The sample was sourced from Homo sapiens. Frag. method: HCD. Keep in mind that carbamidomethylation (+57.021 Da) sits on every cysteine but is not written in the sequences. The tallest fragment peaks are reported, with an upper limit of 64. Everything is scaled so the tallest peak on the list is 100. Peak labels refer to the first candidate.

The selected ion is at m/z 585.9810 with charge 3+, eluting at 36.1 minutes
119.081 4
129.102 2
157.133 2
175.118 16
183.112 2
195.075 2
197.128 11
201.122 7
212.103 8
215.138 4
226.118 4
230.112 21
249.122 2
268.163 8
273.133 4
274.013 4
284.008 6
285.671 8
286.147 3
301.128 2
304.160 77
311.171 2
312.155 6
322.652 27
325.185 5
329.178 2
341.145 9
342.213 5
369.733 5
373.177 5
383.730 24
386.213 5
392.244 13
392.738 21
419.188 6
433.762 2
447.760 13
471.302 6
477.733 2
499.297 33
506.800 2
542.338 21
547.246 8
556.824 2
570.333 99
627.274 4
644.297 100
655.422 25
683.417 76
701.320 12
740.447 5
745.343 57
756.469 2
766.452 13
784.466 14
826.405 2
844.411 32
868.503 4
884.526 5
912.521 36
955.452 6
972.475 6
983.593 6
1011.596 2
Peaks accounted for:
175.118,y(1) +R
304.160,y(2) +E
419.188,y(3) +D
547.246,y(4) +Q
644.297,y(5) +P
322.652,y(5)²⁺
745.343,y(6) +T
373.177,y(6)²⁺
844.411,y(7) +V
972.475,y(8) +Q
386.213,b(4)
499.297,b(5) +L
570.333,b(6) +A
285.671,b(6)²⁺
683.417,b(7) +L
342.213,b(7)²⁺
784.466,b(8) +T
392.738,b(8)²⁺
912.521,b(9) +Q
1011.596,b(10) +V
556.824,b(11)²⁺ +T
286.147,y(2)-H2O
627.274,y(5)-NH3
826.405,y(7)-H2O
955.452,y(8)-NH3
477.733,y(8)-H2O²⁺
766.452,b(8)-H2O
383.730,b(8)-H2O²⁺
447.760,b(9)-H2O²⁺
471.302,a(5)
542.338,a(6)
655.422,a(7)
756.469,a(8)
884.526,a(9)
983.593,a(10)
183.112,internal VT-H2O
197.128,internal TL-H2O
201.122,internal VT
212.103,internal TQ-H2O
215.138,internal TL
226.118,internal PQ
230.112,internal TQ
311.171,internal TQV-H2O
329.178,internal TQV
341.145,internal PQD
Candidate peptides:
1) RGATLALTQVTPQDER, 99%
Modifications: none
Elemental formula: C73H126N24O26
Theoretical neutral mass: 1754.9275 Da
Protein match: Cell surface glycoprotein MUC18 (MCAM, P43121)
Location: 97-112
Organism: Homo sapiens
Neutral mass: 1754.921 Da